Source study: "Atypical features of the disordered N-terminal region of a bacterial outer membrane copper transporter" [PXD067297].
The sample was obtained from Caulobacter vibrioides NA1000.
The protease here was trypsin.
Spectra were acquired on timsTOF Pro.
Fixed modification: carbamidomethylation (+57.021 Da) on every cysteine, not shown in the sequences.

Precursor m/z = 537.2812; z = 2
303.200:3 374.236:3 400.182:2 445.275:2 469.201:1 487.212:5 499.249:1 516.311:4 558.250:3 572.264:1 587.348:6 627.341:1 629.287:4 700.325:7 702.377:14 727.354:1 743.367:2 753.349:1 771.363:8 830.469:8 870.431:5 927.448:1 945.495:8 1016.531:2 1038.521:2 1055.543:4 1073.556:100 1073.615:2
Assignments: 303.200 -> y3, 374.236 -> y4, 445.275 -> y5, 516.311 -> y6, 587.348 -> y7, 702.377 -> y8, 830.469 -> y9, 945.495 -> y10, 1016.531 -> y11, 487.212 -> b5, 558.250 -> b6, 629.287 -> b7, 700.325 -> b8, 771.363 -> b9, 870.431 -> b10, 927.448 -> b11, 469.201 -> b5-H2O, 753.349 -> b9-H2O, 743.367 -> a9, 1073.556 -> parent
Ranked matches: {"GADKDAAAAVGK": "99%"}
Modifications: none | Formula: C44H76N14O17 | Calculated mass: 1072.5513 Da | Share of listed intensity explained: 92% | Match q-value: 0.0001 | From protein: Large ribosomal subunit protein uL18 (rplR, B8H4F0) | Location: 64-75 | Taxon: Caulobacter vibrioides | Precursor neutral mass: 1072.548 Da | Residues whose order the peaks leave open: none